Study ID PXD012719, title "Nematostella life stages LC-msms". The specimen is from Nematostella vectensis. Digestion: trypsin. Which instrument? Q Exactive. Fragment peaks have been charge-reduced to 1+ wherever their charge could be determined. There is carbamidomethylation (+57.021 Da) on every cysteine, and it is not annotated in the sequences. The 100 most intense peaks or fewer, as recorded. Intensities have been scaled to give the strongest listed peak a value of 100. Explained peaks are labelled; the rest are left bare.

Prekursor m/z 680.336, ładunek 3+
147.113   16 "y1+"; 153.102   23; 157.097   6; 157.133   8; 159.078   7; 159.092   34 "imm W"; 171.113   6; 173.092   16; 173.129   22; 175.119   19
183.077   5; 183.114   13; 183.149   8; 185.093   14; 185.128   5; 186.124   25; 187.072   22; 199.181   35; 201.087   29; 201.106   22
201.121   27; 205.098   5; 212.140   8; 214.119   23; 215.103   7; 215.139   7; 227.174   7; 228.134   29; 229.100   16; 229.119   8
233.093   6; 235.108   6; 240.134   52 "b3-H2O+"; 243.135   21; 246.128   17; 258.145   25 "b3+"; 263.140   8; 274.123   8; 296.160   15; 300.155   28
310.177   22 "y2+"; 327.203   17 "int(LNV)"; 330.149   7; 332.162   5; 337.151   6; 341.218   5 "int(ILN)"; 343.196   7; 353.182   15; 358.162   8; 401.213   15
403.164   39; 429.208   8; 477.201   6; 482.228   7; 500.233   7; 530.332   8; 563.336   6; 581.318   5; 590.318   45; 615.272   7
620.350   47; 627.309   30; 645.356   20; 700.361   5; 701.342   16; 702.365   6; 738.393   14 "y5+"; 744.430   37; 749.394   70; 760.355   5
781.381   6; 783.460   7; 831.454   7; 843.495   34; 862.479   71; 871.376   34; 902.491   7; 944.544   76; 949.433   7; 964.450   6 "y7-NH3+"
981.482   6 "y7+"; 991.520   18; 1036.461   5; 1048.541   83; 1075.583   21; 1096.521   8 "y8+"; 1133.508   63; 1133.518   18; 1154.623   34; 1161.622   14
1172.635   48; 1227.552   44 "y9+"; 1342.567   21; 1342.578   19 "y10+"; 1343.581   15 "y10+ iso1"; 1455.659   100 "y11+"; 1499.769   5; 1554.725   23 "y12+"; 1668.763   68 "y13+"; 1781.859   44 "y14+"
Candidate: GSILNVLDMDQDKNWYK (confident)
Modifications: none
Backbone bonds with an ion: 11 of 16
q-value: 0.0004
Protein: SH3 domain-containing protein (NEMVEDRAFT_v1g229989, A7SE08)
Observed mass: 2037.986 Da